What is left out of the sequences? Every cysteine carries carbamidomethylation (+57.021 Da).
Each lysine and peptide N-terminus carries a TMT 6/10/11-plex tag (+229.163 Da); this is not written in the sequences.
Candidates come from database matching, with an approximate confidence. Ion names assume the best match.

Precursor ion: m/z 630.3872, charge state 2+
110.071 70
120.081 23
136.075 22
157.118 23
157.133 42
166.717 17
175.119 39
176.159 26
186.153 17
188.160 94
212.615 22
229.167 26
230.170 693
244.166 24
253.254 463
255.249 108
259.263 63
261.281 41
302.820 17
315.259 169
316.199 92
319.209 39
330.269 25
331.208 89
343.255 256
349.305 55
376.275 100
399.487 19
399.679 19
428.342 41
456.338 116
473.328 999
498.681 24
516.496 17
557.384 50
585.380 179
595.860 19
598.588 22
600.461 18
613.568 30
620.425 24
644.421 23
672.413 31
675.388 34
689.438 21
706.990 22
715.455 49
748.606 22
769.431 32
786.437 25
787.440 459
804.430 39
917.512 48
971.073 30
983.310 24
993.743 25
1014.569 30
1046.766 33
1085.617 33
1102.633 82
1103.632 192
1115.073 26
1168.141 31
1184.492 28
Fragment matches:
tag ion	230.170
a1	315.259
b1	343.255
y1	376.275
a2	428.342
b2	456.338
y2	473.328
a3	557.384
b3	585.380
a4	644.421
b4	672.413
y4	675.388
b5-H2O	769.431
b5	787.440
y5	804.430
y6	917.512
Best match: LLESDPK, probability 99%
PTMs: only the fixed ones
Molecular formula: C51[13C]8H100N10[15N]2O17
Monoisotopic mass: 1258.7538 Da
Matched intensity: 59%
Cleavages seen: 6 of 6
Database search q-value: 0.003
Precursor neutral mass: 1258.760 Da

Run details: Taxonomy: Mytilus galloprovincialis. The enzyme used for digestion was trypsin. MS/MS acquired on LTQ Orbitrap Elite.